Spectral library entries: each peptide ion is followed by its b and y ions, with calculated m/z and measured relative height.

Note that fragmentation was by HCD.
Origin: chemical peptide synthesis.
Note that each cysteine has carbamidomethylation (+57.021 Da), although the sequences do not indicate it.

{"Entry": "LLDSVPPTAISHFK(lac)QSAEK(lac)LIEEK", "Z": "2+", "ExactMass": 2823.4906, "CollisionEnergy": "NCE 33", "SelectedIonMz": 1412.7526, "mass_to_charge": [1149.105,342.202,518.282,227.175,429.234,405.198,631.366,1100.578,831.482,1817.928,1118.594,147.113,1446.769,1246.652,276.155,1593.837,1730.896,1931.012,909.468,528.303], "relInt": [100.0,21.0,20.5,19.8,17.7,16.4,14.4,14.0,13.9,9.8,9.2,9.1,8.9,6.5,6.0,5.8,5.6,4.4,4.1,3.4], "annotation": ["y19++","b3+","y4+","b2+","b4+","y3+","y5+","y18++","y6+","y14+","y9+","y1+","y11+","y10+","y2+","y12+","y13+","y15+","y14++","b5+"]}

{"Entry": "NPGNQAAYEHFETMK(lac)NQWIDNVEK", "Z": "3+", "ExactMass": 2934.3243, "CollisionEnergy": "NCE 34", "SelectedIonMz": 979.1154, "mass_to_charge": [489.267,269.124,604.294,212.103,147.113,276.155,1145.559,717.378,903.457,1031.516,653.300,1476.715,383.167], "relInt": [100.0,82.8,75.0,71.6,70.4,63.7,63.5,63.1,50.5,43.7,26.0,24.4,22.7], "annotation": ["y4+","b3+","y5+","b2+","y1+","y2+","y9+","y6+","y7+","y8+","b7+","y11+","b4+"]}

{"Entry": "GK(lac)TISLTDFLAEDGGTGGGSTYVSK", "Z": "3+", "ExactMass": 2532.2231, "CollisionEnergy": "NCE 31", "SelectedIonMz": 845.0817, "mass_to_charge": [234.145,258.145,855.421,359.193,333.213,147.113,1070.511,956.468,888.467,597.324,559.309,1385.618,741.378,610.332,798.399,931.426,1314.581,1577.769,672.393,1185.538,472.277,1148.620,773.440,496.277,1019.484,428.214], "relInt": [100.0,70.9,66.3,63.4,45.9,39.9,39.0,38.3,34.4,32.4,30.9,23.5,22.4,22.4,18.9,17.8,14.9,10.4,8.0,7.4,7.2,6.5,5.4,4.2,3.8,3.5], "annotation": ["y2+","b2+","y9+","b3+","y3+","y1+","y12+","y10+","b8+","y5+","b5+","y15+","y7+","b11++","y8+","y19++","y14+","b15+","b6+","y13+","b4+","b10+","b7+","y4+","b21++","y9++"]}

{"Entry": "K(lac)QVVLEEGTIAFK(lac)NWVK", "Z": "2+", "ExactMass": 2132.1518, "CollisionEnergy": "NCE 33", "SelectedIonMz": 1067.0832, "mass_to_charge": [428.250,1493.763,527.319,1387.747,147.113,640.403,329.182], "relInt": [100.0,68.8,44.3,33.0,16.5,13.3,8.0], "annotation": ["b3+","y12+","b4+","b12+","y1+","b5+","b2+"]}